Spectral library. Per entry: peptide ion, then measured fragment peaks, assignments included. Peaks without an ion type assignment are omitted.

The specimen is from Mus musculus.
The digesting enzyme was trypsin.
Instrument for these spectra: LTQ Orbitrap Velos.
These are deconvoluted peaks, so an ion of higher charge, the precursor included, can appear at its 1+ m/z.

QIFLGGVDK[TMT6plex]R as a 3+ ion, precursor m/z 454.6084
	mz:101.071 int:5 = a1
	mz:112.087 int:1 = Imm-R-NH3
	mz:120.081 int:73 = Imm-F
	mz:175.119 int:7 = y1
	mz:214.156 int:41 = a2
	mz:224.140 int:13 = b2-H2O
	mz:225.122 int:2 = b2-NH3
	mz:230.171 int:7 = tag ion
	mz:233.166 int:17 = int IF-CO
	mz:242.150 int:7 = b2
	mz:261.160 int:3 = int IF
	mz:324.207 int:3 = y3 2+
	mz:371.209 int:6 = b3-H2O
	mz:372.191 int:4 = b3-NH3
	mz:389.215 int:1 = b3
	mz:422.248 int:2 = y6-NH3 2+
	mz:515.354 int:2 = y2-NH3
	mz:532.378 int:47 = y2
	mz:552.330 int:2 = y8-NH3 2+
	mz:594.348 int:3 = b9 2+
	mz:598.335 int:2 = b6-H2O
	mz:630.382 int:6 = y3-NH3
	mz:803.497 int:6 = y5
	mz:812.432 int:4 = b8-H2O
	mz:860.517 int:77 = y6
	mz:973.601 int:50 = y7
	mz:1120.670 int:100 = y8
	mz:1233.757 int:9 = y9
Match confidence: confident

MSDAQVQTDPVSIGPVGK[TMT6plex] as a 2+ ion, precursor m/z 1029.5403
	mz:101.071 int:9 = Imm-Q
	mz:104.053 int:11 = Imm-M
	mz:169.134 int:8 = int PV-CO
	mz:187.071 int:8 = int DA
	mz:197.128 int:3 = int PV
	mz:200.103 int:12 = int AQ
	mz:201.069 int:3 = b2-H2O
	mz:203.066 int:5 = int SD
	mz:219.080 int:9 = b2
	mz:228.134 int:11 = int QV
	mz:230.171 int:14 = tag ion
	mz:254.151 int:3 = int GPV
	mz:266.149 int:5 = int PVS-H2O
	mz:274.104 int:8 = int SDA
	mz:284.161 int:4 = int PVS
	mz:299.171 int:5 = int AQV
	mz:315.131 int:9 = int DAQ
	mz:316.096 int:9 = b3-H2O
	mz:334.107 int:29 = b3
	mz:376.277 int:9 = y1
	mz:377.149 int:4 = a4
	mz:402.163 int:14 = int SDAQ
	mz:405.146 int:18 = b4
	mz:433.298 int:37 = y2
	mz:533.204 int:13 = b5
	mz:629.419 int:35 = y4
	mz:632.277 int:6 = b6
	mz:686.442 int:100 = y5
	mz:799.527 int:16 = y6
	mz:886.560 int:36 = y7
	mz:985.618 int:4 = y8
	mz:1082.679 int:53 = y9
	mz:1197.709 int:7 = y10
	mz:1298.752 int:5 = y11
Match confidence: confident

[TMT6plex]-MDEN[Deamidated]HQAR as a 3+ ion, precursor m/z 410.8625
	mz:101.071 int:4 = Imm-Q
	mz:102.055 int:22 = Imm-E
	mz:110.071 int:96 = Imm-H
	mz:112.087 int:4 = Imm-R-NH3
	mz:158.093 int:7 = y1-NH3
	mz:175.119 int:29 = y1
	mz:230.171 int:12 = tag ion
	mz:246.156 int:35 = y2
	mz:333.214 int:4 = a1
	mz:356.205 int:9 = y3-H2O
	mz:357.189 int:12 = y3-NH3
	mz:361.210 int:11 = b1
	mz:369.170 int:24 = y6-H2O 2+
	mz:374.215 int:100 = y3
	mz:420.181 int:9 = b5-H2O 2+
	mz:476.238 int:95 = b2
	mz:494.249 int:3 = y4-NH3
	mz:511.274 int:86 = y4
	mz:577.288 int:8 = a3
	mz:605.281 int:23 = b3
	mz:609.274 int:6 = y5-NH3
	mz:626.304 int:27 = y5
	mz:702.297 int:3 = b4-H2O
	mz:720.307 int:77 = b4
	mz:829.371 int:14 = a5
	mz:852.365 int:3 = y7-H2O
	mz:857.371 int:10 = b5
	mz:870.368 int:4 = y7
	mz:1230.573 int:19 = prec
Match confidence: confident

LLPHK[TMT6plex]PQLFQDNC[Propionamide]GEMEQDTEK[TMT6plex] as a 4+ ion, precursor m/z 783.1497
	mz:101.071 int:8 = Imm-Q
	mz:102.055 int:7 = Imm-E
	mz:104.053 int:19 = Imm-M
	mz:261.092 int:9 = int EM
	mz:352.200 int:5 = y4-H2O 2+
	mz:361.119 int:4 = int C[Propionamide]GE
	mz:376.277 int:40 = y1
	mz:409.773 int:5 = b5 2+
	mz:416.224 int:12 = y5-H2O 2+
	mz:505.320 int:38 = y2
	mz:555.281 int:5 = y7 2+
	mz:606.371 int:49 = y3
	mz:703.378 int:10 = y4-H2O
	mz:718.045 int:5 = b16 3+
	mz:721.396 int:65 = y4
	mz:761.056 int:5 = b17 3+
	mz:773.942 int:9 = b11 2+
	mz:818.553 int:11 = b5
	mz:832.417 int:10 = y5-NH3
	mz:849.453 int:49 = y5
	mz:875.774 int:5 = b20 3+
	mz:917.992 int:13 = b13 2+
	mz:978.495 int:15 = y6
	mz:1660.930 int:16 = b12
	mz:1892.012 int:13 = b14
	mz:2021.053 int:100 = b15
	mz:2152.092 int:28 = b16
	mz:2281.136 int:27 = b17
Match confidence: confident